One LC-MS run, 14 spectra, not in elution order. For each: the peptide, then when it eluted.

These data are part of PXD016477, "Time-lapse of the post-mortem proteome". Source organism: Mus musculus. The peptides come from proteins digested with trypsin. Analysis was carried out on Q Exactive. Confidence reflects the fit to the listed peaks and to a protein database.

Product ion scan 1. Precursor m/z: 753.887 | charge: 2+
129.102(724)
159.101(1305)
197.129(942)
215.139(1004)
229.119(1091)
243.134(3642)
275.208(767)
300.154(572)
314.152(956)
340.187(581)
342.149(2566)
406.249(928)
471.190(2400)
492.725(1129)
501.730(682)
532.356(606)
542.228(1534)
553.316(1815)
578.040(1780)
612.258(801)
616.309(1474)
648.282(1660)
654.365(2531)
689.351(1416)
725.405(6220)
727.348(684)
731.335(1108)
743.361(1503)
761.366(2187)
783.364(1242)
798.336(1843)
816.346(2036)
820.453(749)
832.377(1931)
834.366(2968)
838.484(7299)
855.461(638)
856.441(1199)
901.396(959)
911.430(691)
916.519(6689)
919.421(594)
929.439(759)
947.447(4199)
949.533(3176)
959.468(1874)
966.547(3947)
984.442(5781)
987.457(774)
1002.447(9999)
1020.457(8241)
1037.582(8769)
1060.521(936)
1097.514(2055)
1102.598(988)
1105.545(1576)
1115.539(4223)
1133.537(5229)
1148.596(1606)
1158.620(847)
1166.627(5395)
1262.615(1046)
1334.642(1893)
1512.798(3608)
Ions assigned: 616.309 [b(5)] | 731.335 [b(6) +D] | 832.377 [b(7) +T] | 919.421 [b(8) +S] | 1020.457 [b(9) +T] | 1133.537 [b(10) +I] | 243.134 [y(2)-H2O] | 901.396 [b(8)-H2O] | 1002.447 [b(9)-H2O] | 501.730 [b(9)-H2O²⁺] | 1115.539 [b(10)-H2O] | 1105.545 [a(10)]
Call: SVWKDDTSTILEL
Certainty: very high, 99%
Also possible: none
Eluted at 97.2 min

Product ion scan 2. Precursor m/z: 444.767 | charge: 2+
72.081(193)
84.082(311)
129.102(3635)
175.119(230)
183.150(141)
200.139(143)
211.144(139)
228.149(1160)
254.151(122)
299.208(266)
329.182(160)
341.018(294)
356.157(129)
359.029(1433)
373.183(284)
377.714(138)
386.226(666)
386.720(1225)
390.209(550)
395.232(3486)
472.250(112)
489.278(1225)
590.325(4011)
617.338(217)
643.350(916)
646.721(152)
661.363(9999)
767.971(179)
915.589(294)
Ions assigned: 175.119 [y(1) +R] | 390.209 [y(3) +QS] | 489.278 [y(4) +V] | 590.325 [y(5) +T] | 661.363 [y(6) +A] | 395.232 [y(7)²⁺ +K] | 299.208 [b(3) +VKA] | 373.183 [y(3)-NH3] | 472.250 [y(4)-NH3] | 643.350 [y(6)-H2O] | 386.226 [y(7)-H2O²⁺] | 386.720 [y(7)-NH3²⁺] | 211.144 [b(2)-NH3] | 200.139 [KA internal] | 329.182 [TVQ internal] | 72.081 [Imm-V] | 84.082 [Imm-K-NH3]
Call: VKATVQSR
Certainty: very high, 99%
Also possible: none
Eluted at 24.5 min

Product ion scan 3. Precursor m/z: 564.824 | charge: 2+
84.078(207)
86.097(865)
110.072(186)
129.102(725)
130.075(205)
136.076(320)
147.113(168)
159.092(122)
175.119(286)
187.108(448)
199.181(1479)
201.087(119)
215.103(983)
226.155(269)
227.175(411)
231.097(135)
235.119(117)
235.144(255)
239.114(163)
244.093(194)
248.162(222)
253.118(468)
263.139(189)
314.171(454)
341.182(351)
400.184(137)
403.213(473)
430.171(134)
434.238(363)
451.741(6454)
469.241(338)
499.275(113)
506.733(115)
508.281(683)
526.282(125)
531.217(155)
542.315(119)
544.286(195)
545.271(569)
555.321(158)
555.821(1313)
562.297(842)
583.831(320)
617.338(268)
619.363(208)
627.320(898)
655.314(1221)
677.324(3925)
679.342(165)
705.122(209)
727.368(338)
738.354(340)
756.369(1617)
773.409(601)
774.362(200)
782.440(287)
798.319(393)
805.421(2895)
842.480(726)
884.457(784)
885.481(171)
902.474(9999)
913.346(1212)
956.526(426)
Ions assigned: 147.113 [y(1) +K] | 248.162 [y(2) +T] | 434.238 [y(3) +W] | 562.297 [y(4) +Q] | 677.324 [y(5) +D] | 805.421 [y(6) +K] | 403.213 [y(6)²⁺] | 902.474 [y(7) +P] | 451.741 [y(7)²⁺] | 508.281 [y(8)²⁺ +L] | 227.175 [b(2) +IL] | 129.102 [y(1)-H2O] | 544.286 [y(4)-H2O] | 545.271 [y(4)-NH3] | 884.457 [y(7)-H2O] | 499.275 [y(8)-H2O²⁺] | 199.181 [a(2)] | 555.821 [parent-H2O²⁺] | 226.155 [PK internal] | 244.093 [DQ internal] | 341.182 [PKD internal] | 430.171 [DQW internal] | 469.241 [PKDQ internal] | 531.217 [DQWT internal] | 756.369 [PKDQWT internal] | 86.097 [Imm-L/I] | 159.092 [Imm-W]
Call: ILPKDQWTK
Certainty: very high, 99%
Also possible: none
Eluted at 49.4 min

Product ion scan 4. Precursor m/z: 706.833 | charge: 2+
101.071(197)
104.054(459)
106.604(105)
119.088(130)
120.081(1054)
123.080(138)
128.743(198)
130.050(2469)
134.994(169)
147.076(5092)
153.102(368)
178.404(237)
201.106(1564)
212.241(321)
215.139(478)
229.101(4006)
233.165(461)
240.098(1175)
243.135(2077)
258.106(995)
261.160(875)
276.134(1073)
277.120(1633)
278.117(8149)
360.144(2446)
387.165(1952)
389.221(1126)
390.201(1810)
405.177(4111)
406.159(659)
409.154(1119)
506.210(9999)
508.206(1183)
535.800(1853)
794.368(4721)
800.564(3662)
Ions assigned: 147.076 [y(1) +Q] | 278.117 [y(2) +M] | 409.154 [y(3) +M] | 506.210 [y(4) +P] | 243.135 [b(2) +IE] | 390.201 [b(3) +F] | 794.368 [b(6) +EQF] | 130.050 [y(1)-NH3] | 215.139 [a(2)] | 201.106 [PM-CO internal] | 229.101 [PM internal] | 233.165 [FL-CO internal] | 240.098 [EQ-H2O internal] | 258.106 [EQ internal] | 261.160 [FL internal] | 276.134 [QF internal] | 277.120 [EF internal] | 387.165 [FEQ-H2O internal] | 389.221 [QFL internal] | 405.177 [FEQ internal] | 406.159 [EFE internal] | 101.071 [Imm-Q] | 104.054 [Imm-M] | 120.081 [Imm-F]
Call: IEFEQFLPMMQ
Certainty: very high, 99%
Also possible: none
Eluted at 123.4 min

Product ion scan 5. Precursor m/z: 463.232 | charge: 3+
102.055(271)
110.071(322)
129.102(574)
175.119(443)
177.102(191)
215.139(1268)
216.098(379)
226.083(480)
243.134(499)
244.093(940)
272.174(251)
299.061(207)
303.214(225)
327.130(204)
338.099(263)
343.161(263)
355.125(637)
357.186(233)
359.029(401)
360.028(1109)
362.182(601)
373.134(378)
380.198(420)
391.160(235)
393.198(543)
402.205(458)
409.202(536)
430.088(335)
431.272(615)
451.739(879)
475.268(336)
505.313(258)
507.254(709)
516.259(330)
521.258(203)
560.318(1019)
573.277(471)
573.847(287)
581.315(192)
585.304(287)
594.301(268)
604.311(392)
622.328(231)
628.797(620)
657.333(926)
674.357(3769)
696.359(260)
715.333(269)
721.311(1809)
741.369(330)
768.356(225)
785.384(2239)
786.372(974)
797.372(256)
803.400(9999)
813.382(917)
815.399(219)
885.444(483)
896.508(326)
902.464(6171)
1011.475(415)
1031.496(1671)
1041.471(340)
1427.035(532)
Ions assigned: 175.119 [y(1) +R] | 303.214 [y(2) +K] | 431.272 [y(3) +Q] | 560.318 [y(4) +E] | 674.357 [y(5) +N] | 803.400 [y(6) +E] | 402.205 [y(6)²⁺] | 902.464 [y(7) +V] | 451.739 [y(7)²⁺] | 1031.496 [y(8) +E] | 516.259 [y(8)²⁺] | 573.277 [y(9)²⁺ +N] | 243.134 [b(2) +LE] | 657.333 [y(5)-NH3] | 785.384 [y(6)-H2O] | 786.372 [y(6)-NH3] | 393.198 [y(6)-H2O²⁺] | 885.444 [y(7)-NH3] | 507.254 [y(8)-H2O²⁺] | 628.797 [y(10)-H2O²⁺] | 215.139 [a(2)] | 216.098 [EN-CO internal] | 226.083 [EN-H2O internal] | 244.093 [EN internal] | 343.161 [NEV internal] | 355.125 [ENE-H2O internal] | 373.134 [ENE internal] | 102.055 [Imm-E]
Call: LENEVENEQKR
Certainty: very high, 99%
Also possible: none
Eluted at 32.5 min

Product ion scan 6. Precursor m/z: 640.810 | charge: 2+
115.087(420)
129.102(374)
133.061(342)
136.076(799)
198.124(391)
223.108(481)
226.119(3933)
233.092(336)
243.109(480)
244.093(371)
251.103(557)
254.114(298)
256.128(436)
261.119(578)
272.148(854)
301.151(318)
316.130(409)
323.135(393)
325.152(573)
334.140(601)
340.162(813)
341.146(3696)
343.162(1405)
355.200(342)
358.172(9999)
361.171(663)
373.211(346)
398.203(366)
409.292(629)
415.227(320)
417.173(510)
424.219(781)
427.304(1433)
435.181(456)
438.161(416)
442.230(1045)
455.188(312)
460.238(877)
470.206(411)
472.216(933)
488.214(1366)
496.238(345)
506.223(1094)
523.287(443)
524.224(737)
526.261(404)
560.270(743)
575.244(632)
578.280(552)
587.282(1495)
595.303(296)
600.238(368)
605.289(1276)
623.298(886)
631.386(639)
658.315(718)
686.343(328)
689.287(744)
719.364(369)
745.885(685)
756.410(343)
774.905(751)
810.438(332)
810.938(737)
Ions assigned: 133.061 [y(1) +N] | 261.119 [y(2) +Q] | 358.172 [y(3) +P] | 472.216 [y(4) +N] | 658.315 [y(6) +VS] | 251.103 [b(2) +YS] | 623.298 [b(6)] | 243.109 [y(2)-H2O] | 244.093 [y(2)-NH3] | 340.162 [y(3)-H2O] | 341.146 [y(3)-NH3] | 455.188 [y(4)-NH3] | 233.092 [b(2)-H2O] | 334.140 [b(3)-H2O] | 506.223 [b(5)-H2O] | 605.289 [b(6)-H2O] | 223.108 [a(2)] | 198.124 [PQ-CO internal] | 226.119 [PQ internal] | 301.151 [VSN internal] | 361.171 [STTA internal] | 373.211 [TTAV internal] | 398.203 [VSNP internal] | 136.076 [Imm-Y]
Call: YSTTAVVSNPQN
Certainty: very high, 99%
Also possible: none
Eluted at 50.3 min

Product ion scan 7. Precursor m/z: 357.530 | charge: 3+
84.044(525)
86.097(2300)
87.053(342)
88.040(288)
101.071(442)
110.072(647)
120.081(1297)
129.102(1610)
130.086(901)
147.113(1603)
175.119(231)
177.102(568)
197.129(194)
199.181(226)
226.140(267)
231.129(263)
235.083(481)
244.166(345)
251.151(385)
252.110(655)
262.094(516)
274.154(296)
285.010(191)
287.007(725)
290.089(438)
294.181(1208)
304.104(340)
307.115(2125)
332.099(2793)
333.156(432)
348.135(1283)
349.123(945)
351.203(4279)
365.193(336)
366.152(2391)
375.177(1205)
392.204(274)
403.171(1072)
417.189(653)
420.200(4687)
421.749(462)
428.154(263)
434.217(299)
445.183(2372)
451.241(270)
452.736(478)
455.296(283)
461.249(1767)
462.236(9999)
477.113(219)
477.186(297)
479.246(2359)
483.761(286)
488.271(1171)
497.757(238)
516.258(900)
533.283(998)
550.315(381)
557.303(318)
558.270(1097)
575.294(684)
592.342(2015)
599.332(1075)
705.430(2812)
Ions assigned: 147.113 [y(1) +K] | 294.181 [y(2) +F] | 351.203 [y(3) +G] | 592.342 [y(5) +LQ] | 705.430 [y(6) +L] | 421.749 [y(7)²⁺ +H] | 366.152 [b(3) +NNH] | 129.102 [y(1)-H2O] | 130.086 [y(1)-NH3] | 461.249 [y(4)-H2O] | 462.236 [y(4)-NH3] | 349.123 [b(3)-NH3] | 575.294 [b(5)-NH3] | 251.151 [HL internal] | 252.110 [NH internal] | 333.156 [QGF internal] | 365.193 [NHL internal] | 84.044 [Imm-Q-NH3] | 86.097 [Imm-L/I] | 101.071 [Imm-Q] | 110.072 [Imm-H] | 120.081 [Imm-F]
Call: NNHLLQGFK
Certainty: very high, 99%
Also possible: none
Eluted at 53.3 min

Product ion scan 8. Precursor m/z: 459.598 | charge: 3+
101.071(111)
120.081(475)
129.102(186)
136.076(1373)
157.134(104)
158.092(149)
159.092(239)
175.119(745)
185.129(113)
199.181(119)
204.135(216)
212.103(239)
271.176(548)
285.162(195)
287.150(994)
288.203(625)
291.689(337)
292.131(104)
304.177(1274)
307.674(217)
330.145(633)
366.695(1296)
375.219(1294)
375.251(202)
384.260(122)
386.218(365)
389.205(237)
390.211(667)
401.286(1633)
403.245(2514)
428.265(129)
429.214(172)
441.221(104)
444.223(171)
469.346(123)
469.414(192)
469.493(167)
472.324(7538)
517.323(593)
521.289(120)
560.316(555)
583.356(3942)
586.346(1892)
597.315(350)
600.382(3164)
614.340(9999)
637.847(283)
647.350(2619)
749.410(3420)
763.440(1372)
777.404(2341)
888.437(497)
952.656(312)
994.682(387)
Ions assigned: 175.119 [y(1) +R] | 288.203 [y(2) +L] | 401.286 [y(3) +L] | 472.324 [y(4) +A] | 600.382 [y(5) +Q] | 763.440 [y(6) +Y] | 304.177 [b(2) +FR] | 403.245 [b(3) +V] | 614.340 [b(5) +PN] | 307.674 [b(5)²⁺] | 777.404 [b(6) +Y] | 389.205 [b(6)²⁺] | 158.092 [y(1)-NH3] | 271.176 [y(2)-NH3] | 384.260 [y(3)-NH3] | 583.356 [y(5)-NH3] | 287.150 [b(2)-NH3] | 386.218 [b(3)-NH3] | 597.315 [b(5)-NH3] | 888.437 [b(7)-NH3] | 375.251 [a(3)] | 586.346 [a(5)] | 749.410 [a(6)] | 157.134 [AL-CO internal] | 185.129 [AL internal] | 212.103 [PN internal] | 292.131 [YQ internal] | 101.071 [Imm-Q] | 120.081 [Imm-F] | 136.076 [Imm-Y]
Call: FRVPNYQALLR
Certainty: very high, 99%
Also possible: none
Eluted at 83.5 min

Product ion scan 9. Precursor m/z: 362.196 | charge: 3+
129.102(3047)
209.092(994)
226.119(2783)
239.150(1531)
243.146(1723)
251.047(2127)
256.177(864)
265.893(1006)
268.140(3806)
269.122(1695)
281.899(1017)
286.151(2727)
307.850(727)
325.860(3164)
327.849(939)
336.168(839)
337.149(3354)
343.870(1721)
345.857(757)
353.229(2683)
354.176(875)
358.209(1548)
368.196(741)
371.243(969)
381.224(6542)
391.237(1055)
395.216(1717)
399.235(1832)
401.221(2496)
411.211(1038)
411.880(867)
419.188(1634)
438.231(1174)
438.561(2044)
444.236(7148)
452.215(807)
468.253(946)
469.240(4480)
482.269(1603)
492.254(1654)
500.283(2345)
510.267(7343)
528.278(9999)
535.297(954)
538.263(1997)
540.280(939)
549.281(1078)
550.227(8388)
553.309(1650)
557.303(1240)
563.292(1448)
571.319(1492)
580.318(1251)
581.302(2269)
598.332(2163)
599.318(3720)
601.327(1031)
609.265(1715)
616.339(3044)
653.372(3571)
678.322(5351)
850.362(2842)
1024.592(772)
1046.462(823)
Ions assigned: 358.209 [y(3) +NKP] | 557.303 [y(5) +AQ] | 286.151 [b(2) +ER] | 399.235 [b(3) +I] | 528.278 [b(4) +E] | 599.318 [b(5) +A] | 469.240 [y(4)-NH3] | 540.280 [y(5)-NH3] | 268.140 [b(2)-H2O] | 269.122 [b(2)-NH3] | 381.224 [b(3)-H2O] | 510.267 [b(4)-H2O] | 581.302 [b(5)-H2O] | 371.243 [a(3)] | 500.283 [a(4)] | 571.319 [a(5)]
Call: ERIEAQNKP
Certainty: very high, 99%
Also possible: none
Eluted at 30.2 min

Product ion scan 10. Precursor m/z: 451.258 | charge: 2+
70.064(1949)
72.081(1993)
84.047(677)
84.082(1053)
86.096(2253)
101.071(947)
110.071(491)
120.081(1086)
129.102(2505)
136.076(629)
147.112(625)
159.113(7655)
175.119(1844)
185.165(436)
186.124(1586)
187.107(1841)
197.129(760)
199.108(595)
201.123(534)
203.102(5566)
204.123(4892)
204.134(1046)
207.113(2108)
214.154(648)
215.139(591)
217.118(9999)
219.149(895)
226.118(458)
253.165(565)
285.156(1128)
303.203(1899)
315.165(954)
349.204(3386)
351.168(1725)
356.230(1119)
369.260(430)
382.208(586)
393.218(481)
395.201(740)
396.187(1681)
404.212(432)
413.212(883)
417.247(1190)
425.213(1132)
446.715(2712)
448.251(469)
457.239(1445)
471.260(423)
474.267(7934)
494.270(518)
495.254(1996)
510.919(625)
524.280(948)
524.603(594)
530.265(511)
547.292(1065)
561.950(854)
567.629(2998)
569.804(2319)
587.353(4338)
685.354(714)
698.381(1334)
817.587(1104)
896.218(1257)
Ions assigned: 147.112 [y(1) +K] | 204.134 [y(2) +G] | 303.203 [y(3) +V] | 417.247 [y(4) +N] | 474.267 [y(5) +G] | 587.353 [y(6) +L] | 187.107 [b(2) +SV] | 315.165 [b(3) +Q] | 698.381 [b(7)] | 129.102 [y(1)-H2O] | 186.124 [y(2)-H2O] | 457.239 [y(5)-NH3] | 159.113 [a(2)] | 285.156 [LGN internal] | 413.212 [QLGN internal] | 72.081 [Imm-V] | 84.082 [Imm-K-NH3] | 86.096 [Imm-L/I] | 101.071 [Imm-Q]
Call: SVQLGNVGK
Certainty: very high, 99%
Also possible: none
Eluted at 46.6 min

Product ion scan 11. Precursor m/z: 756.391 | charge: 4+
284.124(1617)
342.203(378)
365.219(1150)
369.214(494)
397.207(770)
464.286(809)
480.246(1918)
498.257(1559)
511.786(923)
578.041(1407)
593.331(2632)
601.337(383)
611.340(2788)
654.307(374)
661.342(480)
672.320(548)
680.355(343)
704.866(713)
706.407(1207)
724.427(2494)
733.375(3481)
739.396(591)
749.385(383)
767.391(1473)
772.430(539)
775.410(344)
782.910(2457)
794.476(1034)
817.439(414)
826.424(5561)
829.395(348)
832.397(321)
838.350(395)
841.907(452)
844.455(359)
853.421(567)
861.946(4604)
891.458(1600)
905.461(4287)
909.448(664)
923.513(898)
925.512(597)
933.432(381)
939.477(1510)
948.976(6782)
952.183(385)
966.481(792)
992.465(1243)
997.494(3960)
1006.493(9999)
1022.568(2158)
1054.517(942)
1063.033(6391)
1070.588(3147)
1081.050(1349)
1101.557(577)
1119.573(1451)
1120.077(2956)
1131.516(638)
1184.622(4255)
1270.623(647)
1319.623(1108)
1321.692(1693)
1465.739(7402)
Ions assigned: 365.219 [y(3) +FAK] | 464.286 [y(4) +V] | 794.476 [y(7) +TTK] | 923.513 [y(8) +E] | 1070.588 [y(9) +F] | 1184.622 [y(10) +N] | 1321.692 [y(11) +H] | 661.342 [y(11)²⁺] | 704.866 [y(12)²⁺ +S] | 1465.739 [y(13) +G] | 733.375 [y(13)²⁺] | 782.910 [y(14)²⁺ +V] | 826.424 [y(15)²⁺ +S] | 861.946 [y(16)²⁺ +A] | 905.461 [y(17)²⁺ +S] | 948.976 [y(18)²⁺ +S] | 1006.493 [y(19)²⁺ +D] | 1063.033 [y(20)²⁺ +L] | 1119.573 [y(21)²⁺ +L] | 672.320 [b(7)] | 853.421 [y(16)-NH3²⁺] | 997.494 [y(19)-H2O²⁺] | 1054.517 [y(20)-NH3²⁺] | 654.307 [b(7)-H2O] | 767.391 [b(8)-H2O] | 284.124 [PAD internal] | 342.203 [LLD internal] | 397.207 [PADI internal] | 498.257 [PADIT internal] | 611.340 [PADITI internal] | 1120.077 [y(21)²⁺ 13C]
Call: SSPADITILLDSSASVGSHNFETTKVFAK
Certainty: very high, 99%
Also possible: none
Eluted at 100.1 min

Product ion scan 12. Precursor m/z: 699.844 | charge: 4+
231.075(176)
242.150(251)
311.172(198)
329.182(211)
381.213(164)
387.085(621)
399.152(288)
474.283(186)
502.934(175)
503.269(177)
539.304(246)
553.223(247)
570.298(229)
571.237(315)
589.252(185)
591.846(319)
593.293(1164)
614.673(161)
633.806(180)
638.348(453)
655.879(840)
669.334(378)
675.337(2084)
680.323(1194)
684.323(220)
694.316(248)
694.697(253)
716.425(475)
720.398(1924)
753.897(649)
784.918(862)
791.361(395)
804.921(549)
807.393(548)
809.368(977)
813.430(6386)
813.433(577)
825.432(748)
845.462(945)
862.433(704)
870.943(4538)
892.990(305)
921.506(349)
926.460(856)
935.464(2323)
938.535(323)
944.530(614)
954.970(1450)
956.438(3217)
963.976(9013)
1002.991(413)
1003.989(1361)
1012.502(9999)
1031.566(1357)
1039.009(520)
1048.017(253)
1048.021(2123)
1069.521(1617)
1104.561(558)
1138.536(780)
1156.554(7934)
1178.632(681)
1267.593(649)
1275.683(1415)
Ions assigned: 539.304 [y(4)] | 591.846 [y(9)²⁺] | 655.879 [y(10)²⁺ +Q] | 720.398 [y(11)²⁺ +E] | 784.918 [y(12)²⁺ +E] | 813.430 [y(13)²⁺ +G] | 870.943 [y(14)²⁺ +D] | 935.464 [y(15)²⁺ +E] | 963.976 [y(16)²⁺ +G] | 1012.502 [y(17)²⁺ +P] | 675.337 [y(17)³⁺] | 1048.021 [y(18)²⁺ +A] | 1104.561 [y(19)²⁺ +L] | 589.252 [b(6)] | 938.535 [y(7)-NH3] | 804.921 [y(13)-NH3²⁺] | 862.433 [y(14)-NH3²⁺] | 926.460 [y(15)-H2O²⁺] | 954.970 [y(16)-H2O²⁺] | 1003.989 [y(17)-NH3²⁺] | 1039.009 [y(18)-H2O²⁺] | 571.237 [b(6)-H2O] | 684.323 [b(7)-H2O] | 399.152 [PGED internal]
Call: DDGTSLLAPGEDGEEQNIIFRHNIR
Certainty: very high, 99%
Also possible: none
Eluted at 83.7 min

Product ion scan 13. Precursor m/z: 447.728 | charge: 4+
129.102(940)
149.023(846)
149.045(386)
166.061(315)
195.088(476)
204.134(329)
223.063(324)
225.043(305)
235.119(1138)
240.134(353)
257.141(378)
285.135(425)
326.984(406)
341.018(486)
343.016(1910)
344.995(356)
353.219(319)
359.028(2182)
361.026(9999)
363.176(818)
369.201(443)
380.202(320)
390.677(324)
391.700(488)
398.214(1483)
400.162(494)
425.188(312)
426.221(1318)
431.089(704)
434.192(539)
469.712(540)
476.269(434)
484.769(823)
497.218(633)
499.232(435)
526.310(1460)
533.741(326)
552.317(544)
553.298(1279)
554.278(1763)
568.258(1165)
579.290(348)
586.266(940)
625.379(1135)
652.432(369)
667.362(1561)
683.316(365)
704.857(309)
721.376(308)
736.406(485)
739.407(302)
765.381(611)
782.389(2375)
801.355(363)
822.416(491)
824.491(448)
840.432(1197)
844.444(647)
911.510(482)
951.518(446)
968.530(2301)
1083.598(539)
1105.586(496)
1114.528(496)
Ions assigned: 204.134 [y(2) +GK] | 398.214 [y(4) +GH] | 526.310 [y(5) +K] | 625.379 [y(6) +V] | 911.510 [y(9) +SAQ] | 968.530 [y(10) +G] | 484.769 [y(10)²⁺] | 1105.586 [y(11) +H] | 553.298 [y(11)²⁺] | 369.201 [y(11)³⁺] | 235.119 [b(2) +PH] | 497.218 [b(4) +FD] | 683.316 [b(6) +VS] | 129.102 [y(1)-H2O] | 380.202 [y(4)-H2O] | 736.406 [y(7)-NH3] | 400.162 [HFD internal] | 499.232 [HFDV internal]
Call: PHFDVSHGSAQVKGHGK
Certainty: very high, 99%
Also possible: none
Eluted at 35.0 min

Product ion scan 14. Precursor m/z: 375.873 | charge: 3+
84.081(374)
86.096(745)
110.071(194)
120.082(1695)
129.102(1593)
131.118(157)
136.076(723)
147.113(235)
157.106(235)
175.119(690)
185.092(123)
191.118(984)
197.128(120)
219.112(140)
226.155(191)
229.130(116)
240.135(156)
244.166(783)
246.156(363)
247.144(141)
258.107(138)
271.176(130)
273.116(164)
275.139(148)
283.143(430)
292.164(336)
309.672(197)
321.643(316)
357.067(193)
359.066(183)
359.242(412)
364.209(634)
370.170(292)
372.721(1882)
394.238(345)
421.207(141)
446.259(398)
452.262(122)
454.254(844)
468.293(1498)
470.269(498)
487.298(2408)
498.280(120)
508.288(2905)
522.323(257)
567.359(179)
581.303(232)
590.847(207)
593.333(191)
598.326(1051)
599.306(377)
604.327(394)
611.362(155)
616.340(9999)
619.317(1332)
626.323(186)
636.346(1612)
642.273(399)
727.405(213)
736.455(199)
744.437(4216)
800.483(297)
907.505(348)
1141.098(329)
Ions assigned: 175.119 [y(1) +R] | 246.156 [y(2) +A] | 359.242 [y(3) +L] | 487.298 [y(4) +Q] | 616.340 [y(5) +E] | 744.437 [y(6) +K] | 372.721 [y(6)²⁺] | 907.505 [y(7) +Y] | 454.254 [y(7)²⁺] | 219.112 [b(2) +AF] | 229.130 [y(2)-NH3] | 470.269 [y(4)-NH3] | 598.326 [y(5)-H2O] | 727.405 [y(6)-NH3] | 364.209 [y(6)-NH3²⁺] | 191.118 [a(2)] | 258.107 [EQ internal] | 292.164 [YK internal] | 421.207 [YKE internal] | 84.081 [Imm-K-NH3] | 86.096 [Imm-L/I] | 120.082 [Imm-F] | 136.076 [Imm-Y]
Call: AFYKEQLAR
Certainty: very high, 99%
Also possible: none
Eluted at 46.8 min